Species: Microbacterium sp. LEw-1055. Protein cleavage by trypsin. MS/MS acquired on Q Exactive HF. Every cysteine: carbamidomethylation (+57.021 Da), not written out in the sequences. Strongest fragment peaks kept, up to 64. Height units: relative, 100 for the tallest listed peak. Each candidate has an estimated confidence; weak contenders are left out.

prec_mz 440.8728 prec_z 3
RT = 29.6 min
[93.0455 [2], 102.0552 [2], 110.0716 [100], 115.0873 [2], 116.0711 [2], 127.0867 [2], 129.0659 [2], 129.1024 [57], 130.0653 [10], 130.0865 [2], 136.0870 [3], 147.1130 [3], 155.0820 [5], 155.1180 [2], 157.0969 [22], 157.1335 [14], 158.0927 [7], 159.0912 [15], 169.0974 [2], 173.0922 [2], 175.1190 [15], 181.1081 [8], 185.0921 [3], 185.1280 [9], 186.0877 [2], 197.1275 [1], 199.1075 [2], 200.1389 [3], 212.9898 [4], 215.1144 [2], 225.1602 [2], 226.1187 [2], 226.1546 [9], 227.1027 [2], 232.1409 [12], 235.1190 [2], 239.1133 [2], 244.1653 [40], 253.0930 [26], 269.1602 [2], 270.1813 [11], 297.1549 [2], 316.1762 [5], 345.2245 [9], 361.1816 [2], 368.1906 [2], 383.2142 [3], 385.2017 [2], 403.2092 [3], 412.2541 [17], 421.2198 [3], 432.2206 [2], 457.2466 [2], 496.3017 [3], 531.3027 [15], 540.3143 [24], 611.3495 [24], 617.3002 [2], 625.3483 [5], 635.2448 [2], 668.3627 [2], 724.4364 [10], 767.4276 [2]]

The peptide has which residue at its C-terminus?
Arginine [R].

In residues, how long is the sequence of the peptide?
It has 11 residues.

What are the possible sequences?
HDPSDTHWLGR
Estimated confidence: very high

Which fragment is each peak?
110.0716 [Imm-H], 253.0930 [b2], 531.3027 [y4], 159.0912 [Imm-W], 175.1190 [y1], 232.1409 [y2], 345.2245 [y3], 158.0927 [y1-17], 215.1144 [y2-17], 635.2448 [b6-18], 668.3627 [y5]

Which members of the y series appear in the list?
y1, y2, y3, y4 and y5.